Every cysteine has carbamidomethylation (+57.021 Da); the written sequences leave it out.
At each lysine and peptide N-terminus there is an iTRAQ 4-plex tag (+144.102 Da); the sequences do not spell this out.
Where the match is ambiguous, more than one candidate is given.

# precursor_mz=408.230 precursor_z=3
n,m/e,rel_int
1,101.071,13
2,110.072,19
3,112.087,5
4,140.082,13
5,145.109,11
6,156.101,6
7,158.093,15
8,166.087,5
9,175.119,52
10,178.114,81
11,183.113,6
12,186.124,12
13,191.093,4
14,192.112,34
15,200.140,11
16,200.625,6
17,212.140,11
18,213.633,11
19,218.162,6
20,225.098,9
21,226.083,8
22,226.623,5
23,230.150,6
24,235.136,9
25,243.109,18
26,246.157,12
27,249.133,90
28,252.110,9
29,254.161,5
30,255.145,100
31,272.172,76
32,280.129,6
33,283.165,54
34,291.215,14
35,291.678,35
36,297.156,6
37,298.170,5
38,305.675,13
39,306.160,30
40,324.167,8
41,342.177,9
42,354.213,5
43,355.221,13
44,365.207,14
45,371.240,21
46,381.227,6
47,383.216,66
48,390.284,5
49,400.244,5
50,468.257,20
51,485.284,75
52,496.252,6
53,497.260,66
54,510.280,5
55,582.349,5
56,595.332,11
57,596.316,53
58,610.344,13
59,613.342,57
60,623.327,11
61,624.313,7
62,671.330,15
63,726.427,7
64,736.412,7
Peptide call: THNIQNVPR
Reliability: almost certain
Mods: only the fixed ones; Elemental formula: C49[13C]3H87N18[15N]O15; Share of listed intensity explained: 68%; From protein: Predicted gene 4787 (Gm4787, B2RUD9); Species: Mus musculus; Neutral mass: 1221.668 Da; Residues whose order the peaks leave open: none
Peak assignments: 255.145 [y2-NH3]; 249.133 [b3++]; 272.172 [y2]; 485.284 [y4]; 383.216 [b2]; 497.260 [b3]; 613.342 [y5]; 596.316 [y5-NH3]; 175.119 [y1]; 192.112 [b2++]; 371.240 [y3]; 468.257 [y4-NH3]; 110.072 [imm(H)]; 243.109 [QN internal]; 158.093 [y1-NH3]; 365.207 [b2-H2O]; 610.344 [b4]; 101.071 [imm(Q)]; 355.221 [a2]; 305.675 [b4++]; 186.124 [y3++]; 246.157 [b1]; 145.109 [intact tag]; 342.177 [QNV internal]; 252.110 [HN internal]; 726.427 [y6]; 218.162 [a1]; 354.213 [y3-NH3]; 582.349 [a4]; 112.087 [imm(R-NH3)]; 254.161 [y2-H2O]

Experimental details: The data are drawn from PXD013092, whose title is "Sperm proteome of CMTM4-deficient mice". The sample is from Mus musculus. The sample: material: sperm; itraq mix: Cmtm4 knockout and wild type. The protein sample was treated with trypsin for digestion. What were the spectra measured on? Q Exactive.